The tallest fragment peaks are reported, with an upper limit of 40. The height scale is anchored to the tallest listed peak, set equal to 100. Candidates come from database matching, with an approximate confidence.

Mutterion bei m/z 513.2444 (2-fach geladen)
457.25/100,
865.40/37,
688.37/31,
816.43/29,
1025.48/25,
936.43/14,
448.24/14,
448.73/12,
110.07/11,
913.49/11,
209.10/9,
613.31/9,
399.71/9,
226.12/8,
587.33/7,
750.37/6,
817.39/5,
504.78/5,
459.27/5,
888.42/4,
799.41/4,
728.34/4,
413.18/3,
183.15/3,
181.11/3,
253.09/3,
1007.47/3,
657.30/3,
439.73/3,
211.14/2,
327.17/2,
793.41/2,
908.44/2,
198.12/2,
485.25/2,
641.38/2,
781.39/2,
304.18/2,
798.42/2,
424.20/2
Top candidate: HALYQHDAA [firm, 99%]
Mods: none
Theoretical neutral mass: 1024.4726 Da
Share of listed intensity explained: 34%
Protein: Pre-mRNA-processing factor 19 (PRPF19, Q9UMS4)
Peak assignments: y4 (413.18) | y7 (817.39) | y8 (888.42) | b2 (209.10) | b4 (485.25) | b5 (613.31) | b6 (750.37) | b7 (865.40) | b8 (936.43) | b3-18 (304.18) | b7-18(2+) (424.20) | a2 (181.11) | a8 (908.44) | precursor (1025.48) | imm(H) (110.07)

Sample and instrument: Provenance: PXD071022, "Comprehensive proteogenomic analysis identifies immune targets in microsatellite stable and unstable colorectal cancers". This sample is of Homo sapiens origin. Experimental condition: material: primary tumor tissue (colon); clinical group: colorectal adenocarcinoma; extract: HLA class I peptides (W6/32 immunoprecipitation). The spectra come from peptides that were not subjected to protease digestion. The measurements were made on Orbitrap Ascend.